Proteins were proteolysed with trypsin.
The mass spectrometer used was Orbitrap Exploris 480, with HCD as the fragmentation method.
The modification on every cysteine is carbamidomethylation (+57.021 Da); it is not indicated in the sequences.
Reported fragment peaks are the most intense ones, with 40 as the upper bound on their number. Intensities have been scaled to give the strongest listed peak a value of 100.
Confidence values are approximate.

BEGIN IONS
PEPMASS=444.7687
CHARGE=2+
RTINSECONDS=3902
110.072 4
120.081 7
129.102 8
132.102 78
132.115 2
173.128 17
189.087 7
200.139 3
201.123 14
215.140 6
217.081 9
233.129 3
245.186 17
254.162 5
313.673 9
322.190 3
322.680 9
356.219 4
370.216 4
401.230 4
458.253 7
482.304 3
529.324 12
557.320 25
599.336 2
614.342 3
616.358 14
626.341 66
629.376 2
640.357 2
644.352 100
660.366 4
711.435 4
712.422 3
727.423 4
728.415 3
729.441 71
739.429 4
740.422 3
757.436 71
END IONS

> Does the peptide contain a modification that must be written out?
No, there is none to report.

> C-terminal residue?
Leucine or isoleucine, i.e. L/I.

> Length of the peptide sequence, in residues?
8 residues long.

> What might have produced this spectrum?
RPFGVSLL
Certainty: 99%

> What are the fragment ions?
| m/z | ion |
|---|---|
| 120.081 | imm. F |
| 132.102 | y1 |
| 173.128 | internal SL-28 |
| 201.123 | internal SL |
| 245.186 | y2 |
| 254.162 | b2 |
| 313.673 | b6-18(2+) |
| 322.680 | b6(2+) |
| 370.216 | b7-18(2+) |
| 401.230 | b3 |
| 458.253 | b4 |
| 529.324 | a5 |
| 557.320 | b5 |
| 616.358 | a6 |
| 626.341 | b6-18 |
| 644.352 | b6 |
| 729.441 | a7 |
| 739.429 | b7-18 |
| 757.436 | b7 |

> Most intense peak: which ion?
For m/z 644.352, the assignment is b6: the first 6 residues (RPFGVS), charge 1+.